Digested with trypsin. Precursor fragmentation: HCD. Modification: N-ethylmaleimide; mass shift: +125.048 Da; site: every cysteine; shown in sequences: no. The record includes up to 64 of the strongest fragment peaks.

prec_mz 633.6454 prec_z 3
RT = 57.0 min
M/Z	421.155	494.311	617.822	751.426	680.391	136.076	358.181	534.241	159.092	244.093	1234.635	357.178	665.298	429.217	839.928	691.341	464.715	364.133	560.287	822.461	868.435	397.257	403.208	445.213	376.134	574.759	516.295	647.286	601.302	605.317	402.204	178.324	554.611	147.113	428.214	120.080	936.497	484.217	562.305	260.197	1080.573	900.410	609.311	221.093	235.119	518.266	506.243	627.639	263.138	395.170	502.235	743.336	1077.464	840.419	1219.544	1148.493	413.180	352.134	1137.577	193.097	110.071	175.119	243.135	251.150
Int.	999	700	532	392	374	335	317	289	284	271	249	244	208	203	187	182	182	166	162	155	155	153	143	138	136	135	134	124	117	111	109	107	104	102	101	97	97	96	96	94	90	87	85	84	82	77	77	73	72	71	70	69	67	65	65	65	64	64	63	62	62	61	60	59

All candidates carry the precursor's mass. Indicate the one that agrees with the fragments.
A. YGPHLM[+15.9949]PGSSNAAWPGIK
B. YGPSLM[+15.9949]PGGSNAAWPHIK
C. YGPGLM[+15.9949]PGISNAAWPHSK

It's B: YGPSLM[+15.9949]PGGSNAAWPHIK.

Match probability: 99%
Interpreted peaks: [(110.071, "imm H"), (136.076, "imm Y"), (147.113, "y1"), (159.092, "imm W"), (193.097, "a2"), (221.093, "b2"), (235.119, "internal PH"), (251.150, "internal HI"), (260.197, "y2"), (358.181, "internal LM[+15.9949]P"), (397.257, "y3"), (413.180, "internal PGGSN"), (445.213, "internal PSLM[+15.9949]"), (484.217, "internal PGGSNA"), (494.311, "y4"), (518.266, "b5"), (560.287, "y11-H2O++"), (601.302, "b6-CH4SO"), (609.311, "y12-NH3++"), (617.822, "y12++"), (627.639, "parent-H2O+++"), (647.286, "b6-H2O"), (665.298, "b6"), (680.391, "y5"), (691.341, "y13++"), (751.426, "y6"), (822.461, "y7"), (839.928, "y16++"), (868.435, "y17++"), (936.497, "y8"), (1077.464, "b11"), (1080.573, "y10"), (1137.577, "y11"), (1148.493, "b12"), (1219.544, "b13"), (1234.635, "y12")]